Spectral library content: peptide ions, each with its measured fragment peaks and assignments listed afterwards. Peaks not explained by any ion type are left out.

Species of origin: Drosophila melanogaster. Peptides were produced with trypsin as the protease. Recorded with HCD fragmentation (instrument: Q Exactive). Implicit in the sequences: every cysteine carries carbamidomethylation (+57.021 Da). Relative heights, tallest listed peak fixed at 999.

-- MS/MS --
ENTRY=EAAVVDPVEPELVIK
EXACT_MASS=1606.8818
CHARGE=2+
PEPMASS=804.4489
102.055 -> 138 a1
129.102 -> 636 y1-H2O
130.087 -> 143 y1-NH3
147.112 -> 205 y1
173.092 -> 220 a2
201.087 -> 655 b2
242.151 -> 97 int AAV
254.113 -> 311 b3-H2O
260.198 -> 134 y2
272.124 -> 999 b3
312.155 -> 181 int VDP
326.173 -> 339 int PVE
340.185 -> 447 int PEL
343.200 -> 188 a4
353.183 -> 83 b4-H2O
371.193 -> 300 b4
439.256 -> 535 int PELV
441.202 -> 147 int DPVE
472.354 -> 121 y4
552.344 -> 103 int PELVI
665.351 -> 187 int PVEPEL
698.446 -> 569 y6
1023.614 -> 386 y9
1138.637 -> 101 y10
P(correct): 0.99

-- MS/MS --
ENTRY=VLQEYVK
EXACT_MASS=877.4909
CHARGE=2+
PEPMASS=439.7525
101.071 -> 179 imm. Q
102.055 -> 63 imm. E
129.102 -> 417 y1-H2O
130.087 -> 374 y1-NH3
136.076 -> 883 imm. Y
147.113 -> 586 y1
185.165 -> 999 a2
213.160 -> 101 b2
228.171 -> 59 y2-H2O
246.181 -> 283 y2
371.192 -> 305 int LQE
403.161 -> 293 int QEY-H2O
409.246 -> 274 y3
421.172 -> 436 int QEY
520.279 -> 64 y4-H2O
538.287 -> 161 y4
648.335 -> 133 y5-H2O
649.323 -> 274 y5-NH3
666.346 -> 179 y5
779.429 -> 82 y6
P(correct): 0.99

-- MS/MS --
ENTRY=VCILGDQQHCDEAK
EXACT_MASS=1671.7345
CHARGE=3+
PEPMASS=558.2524
101.071 -> 386 imm. Q
102.055 -> 117 imm. E
110.072 -> 451 imm. H
129.102 -> 999 y1-H2O
130.086 -> 639 y1-NH3
133.043 -> 493 imm. C(cam)
147.113 -> 799 y1
200.139 -> 107 y2-H2O
201.124 -> 225 y2-NH3
218.150 -> 529 y2
232.111 -> 317 a2
260.106 -> 811 b2
286.140 -> 137 int LGD
301.114 -> 96 int GDQ
329.180 -> 198 y3-H2O
347.192 -> 111 y3
405.106 -> 154 int CDE
413.122 -> 145 int HCD
462.220 -> 147 y4
499.705 -> 142 y8-NH3²⁺
542.167 -> 166 int HCDE
594.237 -> 107 y10²⁺
622.249 -> 419 y5
759.309 -> 440 y6
869.350 -> 78 y7-H2O
870.338 -> 144 y7-NH3
1187.476 -> 167 y10
1300.556 -> 67 y11
P(correct): 0.99